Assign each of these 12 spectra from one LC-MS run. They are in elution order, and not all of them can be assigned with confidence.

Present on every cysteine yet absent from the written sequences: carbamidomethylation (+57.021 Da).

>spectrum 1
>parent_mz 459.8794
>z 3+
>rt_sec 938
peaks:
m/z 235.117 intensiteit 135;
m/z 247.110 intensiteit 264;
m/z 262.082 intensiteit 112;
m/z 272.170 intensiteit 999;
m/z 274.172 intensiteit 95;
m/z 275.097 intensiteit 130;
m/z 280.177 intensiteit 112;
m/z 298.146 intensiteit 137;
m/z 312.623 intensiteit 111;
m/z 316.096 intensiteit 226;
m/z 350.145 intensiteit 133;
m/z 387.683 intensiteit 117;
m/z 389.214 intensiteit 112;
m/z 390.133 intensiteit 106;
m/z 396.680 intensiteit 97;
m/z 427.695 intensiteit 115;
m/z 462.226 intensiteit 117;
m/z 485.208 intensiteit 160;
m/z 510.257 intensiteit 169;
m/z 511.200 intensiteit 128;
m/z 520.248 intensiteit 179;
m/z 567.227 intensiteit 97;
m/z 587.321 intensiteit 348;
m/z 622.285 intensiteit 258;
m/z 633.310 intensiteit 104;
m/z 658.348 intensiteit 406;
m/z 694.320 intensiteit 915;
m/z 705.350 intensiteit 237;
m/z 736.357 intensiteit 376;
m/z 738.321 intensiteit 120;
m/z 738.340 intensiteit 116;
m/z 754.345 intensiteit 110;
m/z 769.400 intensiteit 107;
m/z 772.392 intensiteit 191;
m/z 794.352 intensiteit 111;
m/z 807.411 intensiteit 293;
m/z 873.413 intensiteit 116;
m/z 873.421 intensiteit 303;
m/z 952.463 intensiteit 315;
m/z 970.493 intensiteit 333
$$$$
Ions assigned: y7 736.357, y8 +H 873.421, y9 +P 970.493, b6++ 350.145, y9-H2O 952.463, b3-H2O 390.133, b5-H2O++ 312.623, b7-H2O 794.352
Candidate sequences: {"EYDPHGICTASK": "90%"}

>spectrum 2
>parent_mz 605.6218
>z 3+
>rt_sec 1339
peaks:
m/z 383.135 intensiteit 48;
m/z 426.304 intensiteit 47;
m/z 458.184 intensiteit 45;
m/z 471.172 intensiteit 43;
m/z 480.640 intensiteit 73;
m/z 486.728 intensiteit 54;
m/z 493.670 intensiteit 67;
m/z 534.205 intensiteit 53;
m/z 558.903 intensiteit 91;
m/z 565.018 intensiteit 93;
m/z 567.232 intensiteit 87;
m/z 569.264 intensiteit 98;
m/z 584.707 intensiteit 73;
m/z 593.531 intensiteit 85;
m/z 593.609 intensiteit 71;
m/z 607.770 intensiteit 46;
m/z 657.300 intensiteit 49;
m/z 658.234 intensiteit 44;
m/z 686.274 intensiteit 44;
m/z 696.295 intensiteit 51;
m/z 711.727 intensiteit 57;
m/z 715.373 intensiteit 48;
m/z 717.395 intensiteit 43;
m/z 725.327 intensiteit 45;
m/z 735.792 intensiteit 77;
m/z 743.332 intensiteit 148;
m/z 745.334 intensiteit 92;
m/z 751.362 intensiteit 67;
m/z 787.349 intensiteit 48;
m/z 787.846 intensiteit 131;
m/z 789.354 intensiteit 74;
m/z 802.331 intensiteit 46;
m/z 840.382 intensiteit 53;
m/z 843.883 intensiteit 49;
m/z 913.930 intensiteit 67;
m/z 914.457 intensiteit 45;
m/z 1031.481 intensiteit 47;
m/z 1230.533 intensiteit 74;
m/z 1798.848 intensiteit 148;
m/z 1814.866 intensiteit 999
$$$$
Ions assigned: y7 743.332, y14++ 787.349, y15++ +I 843.883, b4 426.304, b6 +CE 715.373, y7-H2O 725.327, y12-H2O++ 686.274
Candidate sequences: {"KIAICEEEVSHEDAGK": "90%"}

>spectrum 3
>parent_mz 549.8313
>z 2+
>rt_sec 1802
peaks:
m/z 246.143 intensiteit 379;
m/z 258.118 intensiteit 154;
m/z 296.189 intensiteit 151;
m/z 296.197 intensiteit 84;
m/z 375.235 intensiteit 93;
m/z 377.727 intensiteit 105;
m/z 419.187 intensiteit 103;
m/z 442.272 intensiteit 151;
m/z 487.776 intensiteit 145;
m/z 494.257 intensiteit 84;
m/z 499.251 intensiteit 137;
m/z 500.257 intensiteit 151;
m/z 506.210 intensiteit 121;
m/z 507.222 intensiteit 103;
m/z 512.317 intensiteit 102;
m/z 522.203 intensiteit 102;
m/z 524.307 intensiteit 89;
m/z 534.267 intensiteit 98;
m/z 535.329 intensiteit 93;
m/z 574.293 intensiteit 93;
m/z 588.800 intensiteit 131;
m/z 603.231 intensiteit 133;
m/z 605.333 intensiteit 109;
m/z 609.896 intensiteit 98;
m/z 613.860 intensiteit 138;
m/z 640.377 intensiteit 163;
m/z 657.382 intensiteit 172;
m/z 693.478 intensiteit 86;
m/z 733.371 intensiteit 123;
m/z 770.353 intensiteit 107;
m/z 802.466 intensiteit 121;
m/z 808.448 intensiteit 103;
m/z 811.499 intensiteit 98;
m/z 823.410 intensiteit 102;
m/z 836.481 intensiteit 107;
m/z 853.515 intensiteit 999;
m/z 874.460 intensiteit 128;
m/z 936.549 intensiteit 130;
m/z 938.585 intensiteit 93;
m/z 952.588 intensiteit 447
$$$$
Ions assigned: y7 657.382, b5 442.272, b10 938.585, y7-NH3 640.377
Candidate sequences: {"VISAAKTGIPAA": "55%"}

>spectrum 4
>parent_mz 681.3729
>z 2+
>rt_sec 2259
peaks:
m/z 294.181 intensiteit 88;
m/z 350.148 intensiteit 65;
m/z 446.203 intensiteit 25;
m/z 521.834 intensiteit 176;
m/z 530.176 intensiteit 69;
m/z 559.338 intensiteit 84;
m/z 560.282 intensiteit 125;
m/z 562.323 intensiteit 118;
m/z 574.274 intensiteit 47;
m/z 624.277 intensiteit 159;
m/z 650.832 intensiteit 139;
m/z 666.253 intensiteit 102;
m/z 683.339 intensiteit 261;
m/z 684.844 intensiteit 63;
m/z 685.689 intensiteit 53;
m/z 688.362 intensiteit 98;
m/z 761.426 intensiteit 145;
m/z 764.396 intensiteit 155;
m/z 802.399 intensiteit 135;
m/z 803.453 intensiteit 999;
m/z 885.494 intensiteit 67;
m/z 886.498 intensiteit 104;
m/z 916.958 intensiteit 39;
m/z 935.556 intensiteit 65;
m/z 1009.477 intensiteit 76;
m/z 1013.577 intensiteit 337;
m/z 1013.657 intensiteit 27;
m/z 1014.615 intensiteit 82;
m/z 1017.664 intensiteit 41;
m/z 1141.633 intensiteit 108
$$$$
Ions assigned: y5 559.338, y7 +PF 803.453, y9 +PI 1013.577, y10 +Q 1141.633, b4 446.203
Candidate sequences: {"GYQPIPFQAGRK": "90%"}

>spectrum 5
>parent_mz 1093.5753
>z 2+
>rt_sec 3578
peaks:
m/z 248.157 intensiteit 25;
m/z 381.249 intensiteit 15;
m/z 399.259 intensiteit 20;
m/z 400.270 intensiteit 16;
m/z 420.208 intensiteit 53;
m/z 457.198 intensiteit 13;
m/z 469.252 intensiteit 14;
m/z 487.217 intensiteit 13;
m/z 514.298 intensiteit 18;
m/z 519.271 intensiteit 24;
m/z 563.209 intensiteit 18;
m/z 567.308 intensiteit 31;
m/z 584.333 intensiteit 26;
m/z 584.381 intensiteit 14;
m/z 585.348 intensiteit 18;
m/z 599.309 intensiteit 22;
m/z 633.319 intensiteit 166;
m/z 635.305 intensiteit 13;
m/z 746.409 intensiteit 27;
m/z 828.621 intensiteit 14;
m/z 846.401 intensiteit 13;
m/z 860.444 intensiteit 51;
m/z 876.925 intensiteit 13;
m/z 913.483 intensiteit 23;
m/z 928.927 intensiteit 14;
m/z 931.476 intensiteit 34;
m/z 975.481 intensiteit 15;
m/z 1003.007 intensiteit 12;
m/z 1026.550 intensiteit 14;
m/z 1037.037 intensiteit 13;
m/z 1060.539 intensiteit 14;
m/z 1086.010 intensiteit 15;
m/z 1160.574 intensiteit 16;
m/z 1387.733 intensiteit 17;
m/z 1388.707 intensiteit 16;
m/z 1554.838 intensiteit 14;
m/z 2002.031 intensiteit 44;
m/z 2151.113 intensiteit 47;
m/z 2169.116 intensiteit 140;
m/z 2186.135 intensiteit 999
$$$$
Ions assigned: y2 +TK 248.157, y4 +GD 420.208, y5 +V 519.271, y6 +N 633.319, y7 +I 746.409, y8 +N 860.444, y9 +A 931.476, y11 +TQ 1160.574, y13 +NL 1387.733, y19 2002.031, y20++ +A 1037.037, b4 399.259, b6 +NA 584.333, b9 +QSN 913.483, b10 +L 1026.550, b4-H2O 381.249, b6-NH3 567.308, precursor 2186.135
Candidate sequences: {"LALTNAQSNLTQANINVGDTK": "99%"}

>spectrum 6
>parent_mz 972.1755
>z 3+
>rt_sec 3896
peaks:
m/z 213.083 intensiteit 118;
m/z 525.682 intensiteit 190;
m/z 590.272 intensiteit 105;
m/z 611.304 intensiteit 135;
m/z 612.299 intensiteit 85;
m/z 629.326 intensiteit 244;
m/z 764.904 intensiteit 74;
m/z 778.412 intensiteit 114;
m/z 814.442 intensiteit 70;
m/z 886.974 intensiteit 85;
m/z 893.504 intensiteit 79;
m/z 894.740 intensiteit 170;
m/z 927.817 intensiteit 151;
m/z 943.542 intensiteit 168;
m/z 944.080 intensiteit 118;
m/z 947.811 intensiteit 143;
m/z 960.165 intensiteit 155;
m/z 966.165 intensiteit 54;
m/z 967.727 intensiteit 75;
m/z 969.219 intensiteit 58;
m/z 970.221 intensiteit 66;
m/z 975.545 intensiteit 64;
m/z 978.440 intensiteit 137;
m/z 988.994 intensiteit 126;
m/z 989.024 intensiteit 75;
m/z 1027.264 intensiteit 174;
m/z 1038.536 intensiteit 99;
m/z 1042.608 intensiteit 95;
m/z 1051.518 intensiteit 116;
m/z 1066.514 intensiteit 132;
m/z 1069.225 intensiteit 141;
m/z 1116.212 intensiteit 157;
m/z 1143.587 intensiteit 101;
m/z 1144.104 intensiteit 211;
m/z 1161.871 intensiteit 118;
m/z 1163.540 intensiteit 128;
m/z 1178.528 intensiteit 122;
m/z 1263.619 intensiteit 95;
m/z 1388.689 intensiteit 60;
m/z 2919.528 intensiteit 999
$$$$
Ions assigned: y7 814.442, y14++ 764.904, y17++ +WFD 988.994, y18++ +V 1038.536, y20++ +PL 1143.587, b6 629.326, b6-H2O 611.304, b6-NH3 612.299, precursor-H2O+++ 966.165
Candidate sequences: {"ETVNGKPLVWFDNAATTQKPQSVIDR": "60%"}

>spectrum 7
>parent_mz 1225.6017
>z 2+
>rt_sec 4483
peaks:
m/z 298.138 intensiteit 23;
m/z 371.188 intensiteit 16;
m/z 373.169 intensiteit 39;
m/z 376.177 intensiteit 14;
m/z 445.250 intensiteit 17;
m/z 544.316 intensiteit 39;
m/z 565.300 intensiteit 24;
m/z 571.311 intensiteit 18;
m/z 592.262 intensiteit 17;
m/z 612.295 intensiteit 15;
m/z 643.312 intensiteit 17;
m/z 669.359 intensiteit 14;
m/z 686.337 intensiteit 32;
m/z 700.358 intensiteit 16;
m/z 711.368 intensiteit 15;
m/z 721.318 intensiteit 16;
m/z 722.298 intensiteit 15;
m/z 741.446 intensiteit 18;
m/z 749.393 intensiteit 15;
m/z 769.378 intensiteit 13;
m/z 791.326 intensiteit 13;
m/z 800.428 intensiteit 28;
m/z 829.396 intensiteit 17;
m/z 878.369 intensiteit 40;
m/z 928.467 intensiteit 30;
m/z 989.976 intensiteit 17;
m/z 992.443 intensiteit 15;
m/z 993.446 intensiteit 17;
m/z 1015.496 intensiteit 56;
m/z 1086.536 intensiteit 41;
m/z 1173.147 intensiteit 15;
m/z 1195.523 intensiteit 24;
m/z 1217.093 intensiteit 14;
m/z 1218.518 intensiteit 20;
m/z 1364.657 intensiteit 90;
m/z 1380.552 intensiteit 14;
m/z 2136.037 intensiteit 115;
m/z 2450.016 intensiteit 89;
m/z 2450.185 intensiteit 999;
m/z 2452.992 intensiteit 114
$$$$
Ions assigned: y7 791.326, y8 +S 878.369, y12 1364.657, y18++ 989.976, b4 373.169, b6 +VV 571.311, b7 +D 686.337, b9 +LE 928.467, b10 +S 1015.496, b11 +A 1086.536, b3-H2O 298.138, precursor-NH3++ 1217.093, precursor 2450.185
Candidate sequences: {"VTDGVVDLESAPIYLSAEEEEGK": "90%"}

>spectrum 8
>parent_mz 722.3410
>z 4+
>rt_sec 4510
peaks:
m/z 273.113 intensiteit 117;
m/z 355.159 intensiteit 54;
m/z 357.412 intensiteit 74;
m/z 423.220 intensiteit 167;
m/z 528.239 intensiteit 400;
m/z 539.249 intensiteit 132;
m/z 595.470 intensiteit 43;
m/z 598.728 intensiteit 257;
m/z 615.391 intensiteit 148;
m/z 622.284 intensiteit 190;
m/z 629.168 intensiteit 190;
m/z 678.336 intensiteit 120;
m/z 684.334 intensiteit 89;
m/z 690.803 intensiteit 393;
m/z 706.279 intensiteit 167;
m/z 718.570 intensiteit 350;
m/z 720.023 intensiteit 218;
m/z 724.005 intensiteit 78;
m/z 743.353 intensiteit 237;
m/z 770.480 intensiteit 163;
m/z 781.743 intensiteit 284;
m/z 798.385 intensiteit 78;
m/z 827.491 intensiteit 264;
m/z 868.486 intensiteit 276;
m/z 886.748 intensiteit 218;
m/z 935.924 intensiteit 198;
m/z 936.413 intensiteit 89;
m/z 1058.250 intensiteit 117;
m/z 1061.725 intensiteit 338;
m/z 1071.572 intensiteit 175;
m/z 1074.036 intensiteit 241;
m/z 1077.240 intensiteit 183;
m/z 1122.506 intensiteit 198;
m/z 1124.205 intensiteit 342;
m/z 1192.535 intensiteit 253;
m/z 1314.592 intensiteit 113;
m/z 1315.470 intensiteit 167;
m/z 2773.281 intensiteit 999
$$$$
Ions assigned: y3 +FEK 423.220, y10++ 622.284, y11++ +H 690.803, y15++ 935.924, y22+++ 886.748, y23 +D 2773.281, y6-NH3++ 355.159, y18-NH3++ 1122.506
Candidate sequences: {"LDGQVLDFKDFVEHPQEYTSDFEK": "90%"}

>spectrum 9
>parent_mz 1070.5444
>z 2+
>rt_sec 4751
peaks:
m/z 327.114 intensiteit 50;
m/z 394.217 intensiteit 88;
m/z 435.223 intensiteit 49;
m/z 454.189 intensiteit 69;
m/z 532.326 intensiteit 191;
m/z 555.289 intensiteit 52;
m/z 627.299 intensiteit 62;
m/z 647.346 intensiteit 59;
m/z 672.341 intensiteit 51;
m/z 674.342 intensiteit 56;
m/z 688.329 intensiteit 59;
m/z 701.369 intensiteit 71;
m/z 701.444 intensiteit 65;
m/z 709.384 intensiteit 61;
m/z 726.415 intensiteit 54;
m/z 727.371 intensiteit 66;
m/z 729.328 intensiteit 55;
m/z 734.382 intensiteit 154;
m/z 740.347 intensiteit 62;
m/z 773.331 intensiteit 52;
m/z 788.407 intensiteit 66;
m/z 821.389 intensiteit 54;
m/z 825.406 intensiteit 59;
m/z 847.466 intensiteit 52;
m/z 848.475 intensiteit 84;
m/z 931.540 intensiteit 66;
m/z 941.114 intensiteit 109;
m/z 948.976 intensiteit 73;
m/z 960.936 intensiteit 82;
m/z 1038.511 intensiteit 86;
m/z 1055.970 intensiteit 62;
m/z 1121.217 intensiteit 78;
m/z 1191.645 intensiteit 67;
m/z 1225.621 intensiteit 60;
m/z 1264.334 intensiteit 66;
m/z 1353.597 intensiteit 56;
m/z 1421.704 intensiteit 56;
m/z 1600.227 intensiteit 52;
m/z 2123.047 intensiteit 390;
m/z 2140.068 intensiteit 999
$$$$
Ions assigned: y4 532.326, y5 +D 647.346, y6 +S 734.382, y7 +I 847.466, y10 +YNT 1225.621, y12-NH3 1421.704, precursor 2140.068
Candidate sequences: {"MIQSIENVYNTISDPFLR": "90%"}

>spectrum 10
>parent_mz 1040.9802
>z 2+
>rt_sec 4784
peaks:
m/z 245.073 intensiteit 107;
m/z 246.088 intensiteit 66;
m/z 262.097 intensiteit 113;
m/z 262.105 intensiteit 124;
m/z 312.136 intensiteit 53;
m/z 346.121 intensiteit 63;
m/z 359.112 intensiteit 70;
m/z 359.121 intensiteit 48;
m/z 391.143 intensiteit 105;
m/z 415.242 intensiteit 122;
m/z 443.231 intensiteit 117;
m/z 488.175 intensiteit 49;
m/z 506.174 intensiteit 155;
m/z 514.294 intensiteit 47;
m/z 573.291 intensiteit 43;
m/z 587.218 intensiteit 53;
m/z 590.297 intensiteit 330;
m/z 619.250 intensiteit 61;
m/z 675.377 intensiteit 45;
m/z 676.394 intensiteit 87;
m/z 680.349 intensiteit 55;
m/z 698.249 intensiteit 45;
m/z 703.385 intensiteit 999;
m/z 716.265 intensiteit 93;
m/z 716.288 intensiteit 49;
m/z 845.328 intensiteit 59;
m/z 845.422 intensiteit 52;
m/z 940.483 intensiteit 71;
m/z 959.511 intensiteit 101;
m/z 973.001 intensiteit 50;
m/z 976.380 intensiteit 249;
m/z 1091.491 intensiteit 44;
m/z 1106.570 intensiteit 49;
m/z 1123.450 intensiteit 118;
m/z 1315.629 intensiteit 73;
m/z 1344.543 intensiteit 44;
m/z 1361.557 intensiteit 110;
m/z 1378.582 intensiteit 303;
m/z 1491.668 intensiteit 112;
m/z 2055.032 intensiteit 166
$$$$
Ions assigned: y2 +NE 262.105, y3 +E 391.143, y4 +D 506.174, y5 +L 619.250, y8 +NEN 976.380, y9 +F 1123.450, y12 +PSA 1378.582, y13 +L 1491.668, b5 590.297, b6 +L 703.385, y2-NH3 245.073, y6-NH3 716.265, y7-NH3 845.328, y12-NH3 1361.557, b9-H2O 940.483, internal DEN 359.121, internal IPTM 443.231
Candidate sequences: {"FIPTMLPSAFNENLDENE": "90%"}

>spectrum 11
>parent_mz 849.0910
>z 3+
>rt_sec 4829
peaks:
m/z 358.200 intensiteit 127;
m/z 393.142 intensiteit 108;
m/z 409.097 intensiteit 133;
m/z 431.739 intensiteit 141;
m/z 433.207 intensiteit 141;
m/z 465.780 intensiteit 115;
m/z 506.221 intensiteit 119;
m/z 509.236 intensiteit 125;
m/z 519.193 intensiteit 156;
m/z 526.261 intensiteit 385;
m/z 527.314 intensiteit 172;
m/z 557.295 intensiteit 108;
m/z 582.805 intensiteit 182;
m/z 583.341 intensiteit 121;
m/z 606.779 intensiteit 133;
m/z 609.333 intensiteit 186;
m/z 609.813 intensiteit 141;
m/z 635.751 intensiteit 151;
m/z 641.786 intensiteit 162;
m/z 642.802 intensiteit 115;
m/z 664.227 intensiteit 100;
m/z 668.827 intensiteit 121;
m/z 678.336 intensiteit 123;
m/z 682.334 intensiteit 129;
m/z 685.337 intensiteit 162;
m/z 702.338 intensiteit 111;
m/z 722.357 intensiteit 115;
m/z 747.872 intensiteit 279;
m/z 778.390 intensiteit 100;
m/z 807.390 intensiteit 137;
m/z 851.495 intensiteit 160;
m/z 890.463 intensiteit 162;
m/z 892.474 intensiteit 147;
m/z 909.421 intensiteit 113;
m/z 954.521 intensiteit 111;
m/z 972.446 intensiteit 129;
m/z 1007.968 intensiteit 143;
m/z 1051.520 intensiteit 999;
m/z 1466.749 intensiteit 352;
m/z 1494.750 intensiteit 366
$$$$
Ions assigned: y3 +EER 433.207, y6 +NFL 807.390, y8 +PF 1051.520, y8++ 526.261, y9++ +I 582.805, b8 890.463, b12++ 609.813, b14 +YI 1494.750, b14++ 747.872, b6-H2O 702.338, b13-H2O++ 682.334, a14 1466.749, internal GGDY 393.142
Candidate sequences: {"YDKDVVGLVGGDYIPFNFLEER": "90%"}

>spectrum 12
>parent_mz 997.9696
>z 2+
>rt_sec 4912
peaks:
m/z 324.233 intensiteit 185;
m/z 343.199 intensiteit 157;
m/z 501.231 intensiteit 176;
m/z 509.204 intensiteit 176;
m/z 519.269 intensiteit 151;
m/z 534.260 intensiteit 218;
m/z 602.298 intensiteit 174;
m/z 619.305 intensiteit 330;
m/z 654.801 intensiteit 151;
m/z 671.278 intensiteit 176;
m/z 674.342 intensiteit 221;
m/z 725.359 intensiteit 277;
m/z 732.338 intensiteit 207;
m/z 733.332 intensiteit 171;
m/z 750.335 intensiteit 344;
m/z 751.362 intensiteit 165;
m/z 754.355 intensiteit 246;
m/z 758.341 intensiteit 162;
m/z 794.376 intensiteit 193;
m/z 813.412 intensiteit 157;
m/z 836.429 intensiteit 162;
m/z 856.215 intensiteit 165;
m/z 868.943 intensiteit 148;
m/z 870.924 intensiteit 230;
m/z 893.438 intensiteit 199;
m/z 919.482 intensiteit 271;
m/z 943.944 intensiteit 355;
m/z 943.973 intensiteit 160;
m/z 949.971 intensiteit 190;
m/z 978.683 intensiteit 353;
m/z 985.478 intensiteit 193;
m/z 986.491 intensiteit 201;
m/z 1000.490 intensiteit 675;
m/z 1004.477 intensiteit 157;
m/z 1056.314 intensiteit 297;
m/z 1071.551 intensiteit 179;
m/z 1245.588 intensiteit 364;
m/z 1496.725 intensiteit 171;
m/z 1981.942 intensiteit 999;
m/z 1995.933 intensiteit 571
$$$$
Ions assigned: y5 758.341, y8 +GGL 985.478, y10 +PY 1245.588, b5 619.305, b6 +M 750.335, b6-H2O 732.338, b6-NH3 733.332
Candidate sequences: {"TFIQEMPYGGLFDWYK": "90%"}

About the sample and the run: The sample under study is from Flavobacterium johnsoniae. The study asks what the TamA-like lipoprotein TamL does in the Bacteroidota Flavobacterium johnsoniae, using an IPTG-controlled TamL depletion strain. Cells were grown with IPTG (TamL expressed) or without it (TamL depleted), and outer membrane fractions and outer membrane vesicles were compared by label-free proteomics, with lipidomics and pull-downs as further analyses. Protein digestion was performed with trypsin. Instrument used: timsTOF Pro.